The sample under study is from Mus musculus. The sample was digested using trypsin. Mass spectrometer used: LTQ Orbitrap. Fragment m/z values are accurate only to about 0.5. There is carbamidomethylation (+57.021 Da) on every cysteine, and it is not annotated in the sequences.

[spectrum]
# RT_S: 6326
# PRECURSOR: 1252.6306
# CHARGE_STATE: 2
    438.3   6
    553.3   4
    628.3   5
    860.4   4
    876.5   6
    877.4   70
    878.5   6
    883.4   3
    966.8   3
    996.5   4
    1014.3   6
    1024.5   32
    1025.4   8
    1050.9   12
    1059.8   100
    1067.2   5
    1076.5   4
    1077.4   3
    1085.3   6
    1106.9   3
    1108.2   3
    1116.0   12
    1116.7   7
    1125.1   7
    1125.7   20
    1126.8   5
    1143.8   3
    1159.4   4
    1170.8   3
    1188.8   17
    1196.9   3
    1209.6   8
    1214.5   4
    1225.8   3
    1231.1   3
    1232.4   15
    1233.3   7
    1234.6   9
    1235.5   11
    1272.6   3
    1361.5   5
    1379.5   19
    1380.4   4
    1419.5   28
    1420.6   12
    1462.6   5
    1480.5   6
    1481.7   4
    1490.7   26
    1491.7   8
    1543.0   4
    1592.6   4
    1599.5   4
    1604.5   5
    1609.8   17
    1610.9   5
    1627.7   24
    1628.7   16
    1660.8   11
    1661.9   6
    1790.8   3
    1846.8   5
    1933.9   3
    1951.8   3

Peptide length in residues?
The peptide has 24 residues.

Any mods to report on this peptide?
Modified: yes (a heavy SILAC label on K24).

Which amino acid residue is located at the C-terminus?
K, that is, lysine.

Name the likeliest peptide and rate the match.
AMALPSSGEGLAFFTFPNIDSPTK(+6), probability 0.99

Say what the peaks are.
{"y4": 438.3, "y8-NH3": 860.4, "y8": 877.4, "y8 isotope": 878.5, "b10-H2O": 883.4, "b11-H2O": 996.5, "b11": 1014.3, "y9": 1024.5, "y9 isotope": 1025.4, "y20-H2O^2 or y20-NH3^2": 1050.9, "y20^2": 1059.8, "b12": 1085.3, "y21^2": 1116.0, "y10": 1125.7, "y10 isotope": 1126.8, "b13-H2O": 1214.5, "b13": 1232.4, "b13 isotope": 1233.3, "y11": 1272.6, "b14-H2O": 1361.5, "b14": 1379.5, "b14 isotope": 1380.4, "y12": 1419.5, "y12 isotope": 1420.6, "b15-H2O": 1462.6, "b15": 1480.5, "b15 isotope": 1481.7, "y13": 1490.7, "y13 isotope": 1491.7, "b16-H2O": 1609.8, "b16-H2O isotope": 1610.9, "b16": 1627.7, "b16 isotope": 1628.7, "y15": 1660.8, "y15 isotope": 1661.9, "y17": 1846.8, "b19": 1951.8}